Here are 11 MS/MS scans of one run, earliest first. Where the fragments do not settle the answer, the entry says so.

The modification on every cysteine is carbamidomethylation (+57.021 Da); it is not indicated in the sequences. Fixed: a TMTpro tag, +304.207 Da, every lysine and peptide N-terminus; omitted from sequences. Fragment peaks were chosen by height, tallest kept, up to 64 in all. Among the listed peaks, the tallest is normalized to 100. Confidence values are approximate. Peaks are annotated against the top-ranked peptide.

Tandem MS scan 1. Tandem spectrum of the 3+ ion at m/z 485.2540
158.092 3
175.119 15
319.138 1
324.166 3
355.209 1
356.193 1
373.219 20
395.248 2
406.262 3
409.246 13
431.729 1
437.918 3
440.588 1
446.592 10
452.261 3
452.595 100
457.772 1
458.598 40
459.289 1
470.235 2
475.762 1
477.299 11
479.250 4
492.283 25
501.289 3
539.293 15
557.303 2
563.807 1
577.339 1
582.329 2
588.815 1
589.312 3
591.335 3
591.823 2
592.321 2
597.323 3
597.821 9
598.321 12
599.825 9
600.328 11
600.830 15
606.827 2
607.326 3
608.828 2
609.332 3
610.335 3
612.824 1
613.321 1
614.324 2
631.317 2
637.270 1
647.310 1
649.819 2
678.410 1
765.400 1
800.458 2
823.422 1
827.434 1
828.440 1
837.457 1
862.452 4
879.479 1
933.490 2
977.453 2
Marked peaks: {"175.119": "y1 +R", "373.219": "y3 +PT", "637.270": "y5 +PS(+79.97)", "319.138": "y5^2", "977.453": "y8 +PSR", "406.262": "b1 +T", "477.299": "b2 +A", "409.246": "b5^2 +PSR", "457.772": "b6^2 +P", "158.092": "y1-17", "355.209": "y3-18", "356.193": "y3-17", "539.293": "y5-98", "879.479": "y8-98", "475.762": "y9-98^2", "459.289": "b2-18", "800.458": "b5-17", "492.283": "b7-98^2", "591.335": "b9-98^2", "631.317": "b9-18^2", "452.595": "precursor-98^3", "479.250": "precursor-18^3"}
Peptide candidates:
1. TAPSRPS(+79.97)PTR (0.99)

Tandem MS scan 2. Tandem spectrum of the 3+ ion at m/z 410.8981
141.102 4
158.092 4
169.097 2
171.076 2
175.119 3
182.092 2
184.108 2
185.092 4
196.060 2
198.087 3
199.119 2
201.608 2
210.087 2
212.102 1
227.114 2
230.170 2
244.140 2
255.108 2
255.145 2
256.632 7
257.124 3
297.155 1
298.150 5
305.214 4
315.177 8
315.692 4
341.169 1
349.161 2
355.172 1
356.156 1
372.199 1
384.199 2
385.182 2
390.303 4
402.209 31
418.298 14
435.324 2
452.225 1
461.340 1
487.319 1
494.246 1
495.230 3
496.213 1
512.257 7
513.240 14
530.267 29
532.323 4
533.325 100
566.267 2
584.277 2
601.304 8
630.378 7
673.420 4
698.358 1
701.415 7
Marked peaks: {"175.119": "y1 +R", "244.140": "y2 +S(-18.01)", "315.177": "y3 +A", "158.092": "y3^2", "402.209": "y4 +S", "201.608": "y4^2", "530.267": "y5 +Q", "601.304": "y6 +A", "698.358": "y7 +P", "418.298": "b1 +L", "533.325": "b2 +D", "630.378": "b3 +P", "701.415": "b4 +A", "227.114": "y2-17", "298.150": "y3-17", "384.199": "y4-18", "385.182": "y4-17", "512.257": "y5-18", "513.240": "y5-17", "256.632": "y5-18^2", "257.124": "y5-17^2", "584.277": "y6-17", "341.169": "y7-17^2", "390.303": "a1", "673.420": "a4", "141.102": "PA-28 internal", "169.097": "PA internal", "297.155": "PAQ internal", "356.156": "QSAS(-18.01) internal", "305.214": "whole tag"}
Peptide candidates:
1. LDPAQSAS(-18.01)R (0.90)

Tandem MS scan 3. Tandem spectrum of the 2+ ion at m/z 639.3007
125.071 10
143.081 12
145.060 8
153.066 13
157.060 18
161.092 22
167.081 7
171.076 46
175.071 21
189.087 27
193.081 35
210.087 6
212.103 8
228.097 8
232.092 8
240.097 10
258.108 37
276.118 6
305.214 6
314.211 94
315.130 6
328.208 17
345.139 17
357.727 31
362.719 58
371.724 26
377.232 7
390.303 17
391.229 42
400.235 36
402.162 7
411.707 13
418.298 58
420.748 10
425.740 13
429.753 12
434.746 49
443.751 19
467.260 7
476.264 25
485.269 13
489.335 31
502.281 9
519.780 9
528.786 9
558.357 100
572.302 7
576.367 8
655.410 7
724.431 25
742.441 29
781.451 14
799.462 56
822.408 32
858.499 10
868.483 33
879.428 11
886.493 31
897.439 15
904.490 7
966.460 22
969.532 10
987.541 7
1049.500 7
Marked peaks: {"193.081": "y2 +SS", "418.298": "b1 +L", "489.335": "b2 +A", "897.439": "b6", "175.071": "y2-18", "276.118": "y3-18", "558.357": "b3-98", "655.410": "b4-98", "742.441": "b5-98", "822.408": "b5-18", "799.462": "b6-98", "879.428": "b6-18", "886.493": "b7-98", "966.460": "b7-18", "987.541": "b8-98", "390.303": "a1", "232.092": "SGS internal", "305.214": "whole tag"}
Peptide candidates:
1. LAS(+79.97)PSGSTSS (0.98)

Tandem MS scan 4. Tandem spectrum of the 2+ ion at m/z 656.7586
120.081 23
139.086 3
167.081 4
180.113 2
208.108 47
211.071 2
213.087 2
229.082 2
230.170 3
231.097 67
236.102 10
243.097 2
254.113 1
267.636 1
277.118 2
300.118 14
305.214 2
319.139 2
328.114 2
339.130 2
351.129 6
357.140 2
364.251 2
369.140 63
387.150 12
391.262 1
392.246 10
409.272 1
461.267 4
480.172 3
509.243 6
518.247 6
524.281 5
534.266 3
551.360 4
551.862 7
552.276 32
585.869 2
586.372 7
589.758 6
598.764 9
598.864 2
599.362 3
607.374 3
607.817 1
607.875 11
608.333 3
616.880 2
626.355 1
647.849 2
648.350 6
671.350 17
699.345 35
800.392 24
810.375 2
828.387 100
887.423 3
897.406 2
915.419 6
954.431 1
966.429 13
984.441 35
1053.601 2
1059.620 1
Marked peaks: {"231.097": "y2 +PD", "392.246": "b1 +S", "552.276": "b2 +C", "699.345": "b3 +F", "828.387": "b4 +E", "915.419": "b5 +S", "213.087": "y2-18", "300.118": "y3-98", "387.150": "y4-98", "534.266": "b2-18", "810.375": "b4-18", "897.406": "b5-18", "984.441": "b6-98", "364.251": "a1", "524.281": "a2", "671.350": "a3", "800.392": "a4", "887.423": "a5", "277.118": "FE internal", "120.081": "F immonium", "305.214": "whole tag"}
Peptide candidates:
1. SCFESS(+79.97)PD (0.99)

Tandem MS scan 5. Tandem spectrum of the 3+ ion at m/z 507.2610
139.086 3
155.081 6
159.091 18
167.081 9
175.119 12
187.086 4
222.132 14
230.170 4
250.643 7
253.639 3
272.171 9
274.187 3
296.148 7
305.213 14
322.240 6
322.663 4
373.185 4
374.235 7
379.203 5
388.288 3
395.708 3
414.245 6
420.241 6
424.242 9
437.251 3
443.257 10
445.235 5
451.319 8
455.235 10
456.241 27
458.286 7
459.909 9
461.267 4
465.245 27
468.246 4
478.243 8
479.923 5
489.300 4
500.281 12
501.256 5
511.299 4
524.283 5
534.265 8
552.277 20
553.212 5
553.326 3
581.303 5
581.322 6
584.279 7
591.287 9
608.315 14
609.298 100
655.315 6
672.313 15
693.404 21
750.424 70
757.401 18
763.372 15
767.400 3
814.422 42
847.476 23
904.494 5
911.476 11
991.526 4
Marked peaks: {"175.119": "y1 +R", "274.187": "y2 +V", "478.243": "y4 +GM(+15.99)", "322.663": "y6^2 +S(-18.01)P", "757.401": "y7 +L", "379.203": "y7^2", "814.422": "y8 +G", "911.476": "y9 +P", "456.241": "y9^2", "465.245": "b1 +C", "552.277": "b2 +S", "609.298": "b3 +G", "763.372": "b5 +PG", "414.245": "y4-64", "511.299": "y5-64", "693.404": "y7-64", "750.424": "y8-64", "847.476": "y9-64", "424.242": "y9-64^2", "904.494": "y10-64", "991.526": "y11-64", "534.265": "b2-18", "591.287": "b3-18", "437.251": "a1", "524.283": "a2", "581.303": "a3", "501.256": "precursor-18^3", "139.086": "S(-18.01)P-28 internal", "155.081": "GP internal", "167.081": "S(-18.01)P internal", "305.213": "whole tag"}
Peptide candidates:
1. CSGPGLS(-18.01)PGM(+15.99)VR (0.85)

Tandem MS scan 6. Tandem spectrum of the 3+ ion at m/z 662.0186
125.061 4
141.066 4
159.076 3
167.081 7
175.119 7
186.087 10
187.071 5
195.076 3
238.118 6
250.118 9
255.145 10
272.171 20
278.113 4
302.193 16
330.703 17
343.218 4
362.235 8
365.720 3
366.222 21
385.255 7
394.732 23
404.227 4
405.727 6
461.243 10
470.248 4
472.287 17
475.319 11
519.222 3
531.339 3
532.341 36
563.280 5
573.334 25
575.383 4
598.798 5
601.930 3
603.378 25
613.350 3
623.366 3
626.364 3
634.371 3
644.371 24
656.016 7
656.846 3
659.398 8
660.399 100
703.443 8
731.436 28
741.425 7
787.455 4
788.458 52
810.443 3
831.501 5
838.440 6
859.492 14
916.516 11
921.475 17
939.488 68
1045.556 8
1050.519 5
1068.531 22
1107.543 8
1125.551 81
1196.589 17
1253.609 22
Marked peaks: {"175.119": "y1 +R", "272.171": "y2 +P", "385.255": "y3 +L", "472.287": "y4 +S", "573.334": "y5 +T", "644.371": "y6 +A", "741.425": "y7 +P", "810.443": "y8 +S(-18.01)", "405.727": "y8^2", "939.488": "y9 +E", "470.248": "y9^2", "1068.531": "y10 +E", "1125.551": "y11 +G", "563.280": "y11^2", "1196.589": "y12 +A", "598.798": "y12^2", "1253.609": "y13 +G", "362.235": "b1 +G", "475.319": "b2 +L", "532.341": "b3 +G", "603.378": "b4 +A", "660.399": "b5 +G", "731.436": "b6 +A", "788.458": "b7 +G", "859.492": "b8 +A", "916.516": "b9 +G", "1045.556": "b10 +E", "255.145": "y2-17", "626.364": "y6-18", "921.475": "y9-18", "461.243": "y9-18^2", "1050.519": "y10-18", "1107.543": "y11-18", "575.383": "a4", "703.443": "a6", "831.501": "a8", "656.016": "precursor-18^3", "159.076": "GE-28 internal", "167.081": "S(-18.01)P internal", "186.087": "GAG internal", "187.071": "GE internal", "238.118": "S(-18.01)PA internal"}
Peptide candidates:
1. GLGAGAGAGEES(-18.01)PATSLPR (0.90)

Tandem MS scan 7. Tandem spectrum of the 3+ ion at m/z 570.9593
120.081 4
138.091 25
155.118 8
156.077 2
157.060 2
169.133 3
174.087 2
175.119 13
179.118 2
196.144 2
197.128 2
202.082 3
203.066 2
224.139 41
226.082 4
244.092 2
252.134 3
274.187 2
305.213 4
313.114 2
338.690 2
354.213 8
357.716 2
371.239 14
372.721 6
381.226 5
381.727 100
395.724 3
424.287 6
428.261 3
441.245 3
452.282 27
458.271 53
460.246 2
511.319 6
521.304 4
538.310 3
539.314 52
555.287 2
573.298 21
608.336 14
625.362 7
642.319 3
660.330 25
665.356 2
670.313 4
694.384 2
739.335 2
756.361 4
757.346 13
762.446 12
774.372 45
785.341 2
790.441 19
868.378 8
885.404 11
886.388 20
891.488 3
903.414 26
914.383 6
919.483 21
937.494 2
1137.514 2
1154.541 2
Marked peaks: {"175.119": "y1 +R", "274.187": "y2 +V", "371.239": "y3 +P", "458.271": "y4 +S", "573.298": "y5 +D", "660.330": "y6 +S", "774.372": "y7 +N", "903.414": "y8 +E", "452.282": "b1 +F", "539.314": "b2 +S", "608.336": "b3 +S(-18.01)", "937.494": "b6 +SIE", "354.213": "y3-17", "441.245": "y4-17", "555.287": "y5-18", "642.319": "y6-18", "756.361": "y7-18", "757.346": "y7-17", "885.404": "y8-18", "886.388": "y8-17", "1154.541": "y11-18", "521.304": "b2-18", "790.441": "b5-18", "919.483": "b6-18", "424.287": "a1", "511.319": "a2", "157.060": "SS(-18.01) internal", "169.133": "PV-28 internal", "174.087": "NS-28 internal", "197.128": "PV internal", "202.082": "NS internal", "203.066": "SD internal", "226.082": "EN-18 internal", "244.092": "EN internal", "120.081": "F immonium", "305.213": "whole tag"}
Peptide candidates:
1. FSS(-18.01)SIENSDSPVR (0.50)
2. FSSS(-18.01)IENSDSPVR (0.35)

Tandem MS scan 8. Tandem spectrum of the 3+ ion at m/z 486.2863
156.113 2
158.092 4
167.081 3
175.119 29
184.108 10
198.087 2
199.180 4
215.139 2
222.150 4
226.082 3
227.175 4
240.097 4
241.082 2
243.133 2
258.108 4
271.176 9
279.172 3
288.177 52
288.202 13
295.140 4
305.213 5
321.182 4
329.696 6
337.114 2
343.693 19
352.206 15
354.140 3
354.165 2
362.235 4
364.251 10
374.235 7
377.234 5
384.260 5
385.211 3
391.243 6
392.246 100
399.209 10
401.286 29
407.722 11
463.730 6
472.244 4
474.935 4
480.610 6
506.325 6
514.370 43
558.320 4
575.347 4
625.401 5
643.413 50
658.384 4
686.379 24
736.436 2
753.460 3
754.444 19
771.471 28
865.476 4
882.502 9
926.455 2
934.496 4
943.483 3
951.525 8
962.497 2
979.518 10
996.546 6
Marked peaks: {"175.119": "y1 +R", "288.202": "y2 +L", "401.286": "y3 +L", "514.370": "y4 +I", "643.413": "y5 +E", "771.471": "y6 +Q", "392.246": "b1 +S", "558.320": "b3 +PS(-18.01)", "686.379": "b4 +Q", "943.483": "b6 +QE", "158.092": "y1-17", "271.176": "y2-17", "384.260": "y3-17", "625.401": "y5-18", "753.460": "y6-18", "754.444": "y6-17", "377.234": "y6-18^2", "882.502": "y7-17", "951.525": "y8-17", "926.455": "b6-17", "364.251": "a1", "658.384": "a4", "480.610": "precursor-17^3", "167.081": "PS(-18.01) internal", "198.087": "S(-18.01)Q internal", "199.180": "IL-28 internal", "215.139": "EI-28 internal", "227.175": "IL internal", "240.097": "QE-18 internal", "243.133": "EI internal", "258.108": "QE internal", "295.140": "PS(-18.01)Q internal", "305.213": "whole tag"}
Peptide candidates:
1. SPS(-18.01)QQEILLR (0.85)

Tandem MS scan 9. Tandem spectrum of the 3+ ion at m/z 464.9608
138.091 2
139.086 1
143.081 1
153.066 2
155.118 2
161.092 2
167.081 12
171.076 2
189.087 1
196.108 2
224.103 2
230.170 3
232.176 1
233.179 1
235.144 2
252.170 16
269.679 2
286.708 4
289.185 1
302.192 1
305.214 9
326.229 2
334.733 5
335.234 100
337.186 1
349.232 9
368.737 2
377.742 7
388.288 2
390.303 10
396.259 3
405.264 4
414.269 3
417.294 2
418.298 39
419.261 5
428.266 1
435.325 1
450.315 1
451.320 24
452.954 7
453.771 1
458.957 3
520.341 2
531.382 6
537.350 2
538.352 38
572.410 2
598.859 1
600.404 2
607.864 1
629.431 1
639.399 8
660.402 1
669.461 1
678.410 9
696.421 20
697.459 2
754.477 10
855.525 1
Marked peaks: {"451.320": "y1 +K", "538.352": "y2 +S", "269.679": "y2^2", "639.399": "y3 +T", "696.421": "y4 +G", "418.298": "b1 +L", "531.382": "b2 +L", "600.404": "b3 +S(-18.01)", "697.459": "b4 +P", "754.477": "b5 +G", "855.525": "b6 +T", "520.341": "y2-18", "678.410": "y4-18", "390.303": "a1", "572.410": "a3", "669.461": "a4", "458.957": "precursor-18^3", "139.086": "S(-18.01)P-28 internal", "161.092": "TS-28 internal", "167.081": "S(-18.01)P internal", "171.076": "TS-18 internal", "189.087": "TS internal", "224.103": "S(-18.01)PG internal", "337.186": "LS(-18.01)PG internal", "305.214": "whole tag"}
Peptide candidates:
1. LLS(-18.01)PGTSK (0.90)

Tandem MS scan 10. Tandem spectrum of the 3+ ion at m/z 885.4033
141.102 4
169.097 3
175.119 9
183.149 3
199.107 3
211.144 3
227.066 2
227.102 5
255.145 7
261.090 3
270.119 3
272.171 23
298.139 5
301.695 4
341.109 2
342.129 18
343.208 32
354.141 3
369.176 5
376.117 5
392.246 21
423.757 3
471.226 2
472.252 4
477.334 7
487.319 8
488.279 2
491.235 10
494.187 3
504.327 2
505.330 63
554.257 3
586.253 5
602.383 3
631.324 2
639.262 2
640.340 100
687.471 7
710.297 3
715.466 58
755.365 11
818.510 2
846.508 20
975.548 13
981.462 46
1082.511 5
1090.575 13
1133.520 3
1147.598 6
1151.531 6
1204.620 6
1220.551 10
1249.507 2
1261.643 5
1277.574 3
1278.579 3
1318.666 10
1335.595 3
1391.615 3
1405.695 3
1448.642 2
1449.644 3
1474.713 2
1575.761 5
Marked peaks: {"175.119": "y1 +R", "272.171": "y2 +P", "343.208": "y3 +A", "472.252": "y4 +E", "640.340": "y6 +PA", "755.365": "y7 +D", "981.462": "y9 +PE", "491.235": "y9^2", "1082.511": "y10 +T", "1249.507": "y11 +S(+79.97)", "392.246": "b1 +S", "505.330": "b2 +I", "602.383": "b3 +P", "715.466": "b4 +I", "846.508": "b5 +M", "975.548": "b6 +E", "1090.575": "b7 +D", "1147.598": "b8 +G", "1204.620": "b9 +G", "1261.643": "b10 +G", "1318.666": "b11 +G", "1405.695": "b12 +S", "255.145": "y2-17", "1151.531": "y11-98", "487.319": "b2-18", "1474.713": "b13-98", "1575.761": "b14-98", "477.334": "a2", "687.471": "a4", "818.510": "a5", "141.102": "PA-28 internal", "169.097": "PA internal", "183.149": "IP-28 internal", "199.107": "TP internal", "211.144": "IP internal", "227.102": "PE internal", "261.090": "ME internal", "298.139": "PAE internal", "342.129": "PED internal", "369.176": "PAEA internal", "376.117": "MED internal", "471.226": "PIME internal", "586.253": "PIMED internal", "639.262": "PEDPAE internal"}
Peptide candidates:
1. SIPIMEDGGGGSS(+79.97)TPEDPAEAPR (0.90)
2. SIPIMEDGGGGSST(+79.97)PEDPAEAPR (0.05)

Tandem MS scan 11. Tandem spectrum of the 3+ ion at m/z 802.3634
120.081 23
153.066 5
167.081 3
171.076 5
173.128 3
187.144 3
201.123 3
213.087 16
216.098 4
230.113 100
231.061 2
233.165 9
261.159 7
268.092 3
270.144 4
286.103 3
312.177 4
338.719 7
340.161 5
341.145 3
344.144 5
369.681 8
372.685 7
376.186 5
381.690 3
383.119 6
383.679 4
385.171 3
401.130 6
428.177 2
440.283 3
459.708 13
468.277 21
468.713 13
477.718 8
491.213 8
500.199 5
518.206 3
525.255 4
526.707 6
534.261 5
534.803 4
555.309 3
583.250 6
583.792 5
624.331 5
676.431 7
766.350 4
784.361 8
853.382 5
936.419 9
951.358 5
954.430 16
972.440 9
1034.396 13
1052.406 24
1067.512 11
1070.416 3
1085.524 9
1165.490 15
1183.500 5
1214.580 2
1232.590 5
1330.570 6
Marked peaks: {"230.113": "y2 +PN", "468.277": "b1 +Y", "555.309": "b2 +S", "1070.416": "b6", "1183.500": "b7 +I", "1330.570": "b8 +F", "213.087": "y2-17", "340.161": "y3-18", "341.145": "y3-17", "428.177": "y4-17", "624.331": "b3-98", "784.361": "b4-98", "951.358": "b5-18", "972.440": "b6-98", "1052.406": "b6-18", "1085.524": "b7-98", "1165.490": "b7-18", "1232.590": "b8-98", "440.283": "a1", "173.128": "TV-28 internal", "201.123": "TV internal", "216.098": "SQ internal", "231.061": "DD internal", "233.165": "IF-28 internal", "261.159": "IF internal", "344.144": "LDD internal", "376.186": "FLD internal", "491.213": "FLDD internal", "120.081": "F immonium"}
Peptide candidates:
1. YSS(+79.97)CSTIFLDDSTVSQPN (0.85)

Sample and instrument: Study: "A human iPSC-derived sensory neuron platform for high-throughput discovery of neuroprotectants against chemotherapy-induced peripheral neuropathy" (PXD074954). This one is from Homo sapiens. The peptides result from digestion with trypsin. Instrument = Orbitrap Ascend; fragmentation = HCD.